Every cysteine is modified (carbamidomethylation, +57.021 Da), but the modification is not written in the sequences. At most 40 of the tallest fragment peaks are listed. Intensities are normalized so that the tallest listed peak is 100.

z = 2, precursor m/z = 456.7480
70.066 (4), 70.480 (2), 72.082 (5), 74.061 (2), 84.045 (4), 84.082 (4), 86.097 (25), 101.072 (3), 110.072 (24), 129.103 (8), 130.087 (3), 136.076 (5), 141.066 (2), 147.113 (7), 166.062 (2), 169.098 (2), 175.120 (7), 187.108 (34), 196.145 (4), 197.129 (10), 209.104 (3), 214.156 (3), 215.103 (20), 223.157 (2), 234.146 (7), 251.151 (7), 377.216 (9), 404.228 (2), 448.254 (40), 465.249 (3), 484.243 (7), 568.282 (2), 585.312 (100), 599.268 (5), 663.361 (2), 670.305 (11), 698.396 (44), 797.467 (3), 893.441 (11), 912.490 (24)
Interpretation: DVLHATTR - near certain
Mods: none | Precursor error: -1.1 ppm | Intensity explained: 77% | Taxon: Enterobacter cloacae
Annotation: immonium V 72.082, immonium T 74.061, immonium L/I 86.097, immonium H 110.072, y1 175.120, a2 187.108, internal HA 209.104, b2 215.103, internal LH-CO 223.157, internal LH 251.151, y3 377.216, y4 448.254, b4 465.249, y5-NH3 568.282, y5 585.312, y6 698.396, y7 797.467, parent 912.490

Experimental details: Biological source: Enterobacter cloacae. Experimental condition: strain: ATCC 23355; material: cell lysate; extract: streptavidin enrichment of click-labelled proteins. Cleaved with trypsin. Instrument | Q Exactive Plus. Fragments with a clear isotope pattern were recalculated as singly charged ions.